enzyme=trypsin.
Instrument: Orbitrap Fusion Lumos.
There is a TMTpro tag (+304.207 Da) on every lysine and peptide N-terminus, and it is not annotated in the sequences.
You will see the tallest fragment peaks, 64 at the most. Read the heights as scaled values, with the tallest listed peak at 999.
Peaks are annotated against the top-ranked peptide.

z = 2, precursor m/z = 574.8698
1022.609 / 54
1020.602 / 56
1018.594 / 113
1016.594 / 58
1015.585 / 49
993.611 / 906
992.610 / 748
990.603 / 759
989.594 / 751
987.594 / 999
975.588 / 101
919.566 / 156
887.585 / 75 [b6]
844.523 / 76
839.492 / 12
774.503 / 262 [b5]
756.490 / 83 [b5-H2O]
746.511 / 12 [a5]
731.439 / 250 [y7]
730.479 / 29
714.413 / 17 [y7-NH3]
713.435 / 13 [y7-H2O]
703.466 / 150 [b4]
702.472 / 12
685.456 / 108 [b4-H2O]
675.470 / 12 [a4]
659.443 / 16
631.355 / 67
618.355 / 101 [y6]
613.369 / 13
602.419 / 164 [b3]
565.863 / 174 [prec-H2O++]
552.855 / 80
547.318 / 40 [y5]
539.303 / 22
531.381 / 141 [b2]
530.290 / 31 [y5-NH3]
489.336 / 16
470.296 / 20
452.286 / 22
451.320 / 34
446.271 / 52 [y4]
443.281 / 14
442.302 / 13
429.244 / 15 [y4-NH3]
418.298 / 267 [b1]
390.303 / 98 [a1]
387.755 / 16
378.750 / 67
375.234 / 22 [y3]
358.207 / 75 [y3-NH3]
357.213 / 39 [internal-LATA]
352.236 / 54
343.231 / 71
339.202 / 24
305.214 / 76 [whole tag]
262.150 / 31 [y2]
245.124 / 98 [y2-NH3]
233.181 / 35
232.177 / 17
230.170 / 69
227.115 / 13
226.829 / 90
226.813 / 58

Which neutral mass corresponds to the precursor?
Take the m/z, subtract 1.00728, multiply what remains by 2, and you get 1147.725 Da.

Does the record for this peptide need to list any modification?
No, none.

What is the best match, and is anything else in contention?
ILATALSR (very strong, 99%)

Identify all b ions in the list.
b1, b2, b3, b4, b5 and b6.